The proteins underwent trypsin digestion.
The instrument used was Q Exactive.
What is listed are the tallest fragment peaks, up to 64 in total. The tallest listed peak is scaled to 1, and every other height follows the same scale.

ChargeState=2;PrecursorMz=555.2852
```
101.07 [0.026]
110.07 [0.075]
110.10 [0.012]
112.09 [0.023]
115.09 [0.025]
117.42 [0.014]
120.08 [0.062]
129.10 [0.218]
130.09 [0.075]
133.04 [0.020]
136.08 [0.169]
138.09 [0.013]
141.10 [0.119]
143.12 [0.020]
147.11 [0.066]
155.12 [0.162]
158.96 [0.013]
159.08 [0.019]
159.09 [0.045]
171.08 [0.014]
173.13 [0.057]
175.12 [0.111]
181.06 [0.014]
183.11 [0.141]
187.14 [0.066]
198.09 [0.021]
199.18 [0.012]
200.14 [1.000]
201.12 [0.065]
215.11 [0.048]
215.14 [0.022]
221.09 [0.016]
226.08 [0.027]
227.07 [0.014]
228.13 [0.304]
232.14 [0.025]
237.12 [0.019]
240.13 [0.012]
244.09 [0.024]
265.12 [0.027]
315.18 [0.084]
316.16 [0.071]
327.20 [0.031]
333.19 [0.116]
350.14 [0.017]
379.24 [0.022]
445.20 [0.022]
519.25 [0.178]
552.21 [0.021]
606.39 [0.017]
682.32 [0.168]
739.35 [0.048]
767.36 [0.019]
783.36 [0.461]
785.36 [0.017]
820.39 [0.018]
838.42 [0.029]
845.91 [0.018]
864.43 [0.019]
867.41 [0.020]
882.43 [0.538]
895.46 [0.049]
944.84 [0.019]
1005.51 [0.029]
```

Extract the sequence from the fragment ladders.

Precursor (2+) at m/z 555.2852: neutral mass 1108.556 Da.

Start at 19.018 (water plus a proton) and follow the y series from the C-terminus:
y1 175.12: +156.10 = R
y2 232.14: +57.02 = G
y3 333.19: +101.05 = T
y 519.25: +186.06 = a mass that would fit W, or A + D, or E + G
y 682.32: +163.07 = Y
y 783.36: +101.04 = T
y 882.43: +99.07 = V
From the last y ion to the whole peptide (MH+): 227.13 = a mass that would fit A + R, or L/I + N, or Q + V

In the b series, reading runs from the N-terminus and begins at a proton (1.007):
b2 228.13: +227.12 = a mass that would fit A + R, or L/I + N, or Q + V
b3 327.20: +99.07 = V

Putting the steps together: <gap 227.12>VTY<gap 186.06>TGR. This is not a full sequence.

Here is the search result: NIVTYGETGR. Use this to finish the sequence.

227.12: NI, 227.127 by calculation
186.06: GE, 186.064 by calculation
Whole peptide: calculated 1108.551 Da, measured 1108.556.

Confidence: near certain
Fragment ions: 175.12 y1, 232.14 y2, 333.19 y3, 519.25 y5, 682.32 y6, 783.36 y7, 882.43 y8, 228.13 b2, 327.20 b3, 215.11 y2-NH3, 315.18 y3-H2O, 316.16 y3-NH3, 445.20 y4-NH3, 864.43 y8-H2O, 200.14 a2, 159.08 int(TG), 173.13 int(VT-CO), 183.11 int(VT-H2O), 201.12 int(VT), 221.09 int(YG), 237.12 int(TY-CO), 265.12 int(TY), 350.14 int(YGE), 112.09 R-NH3 immonium, 136.08 Y immonium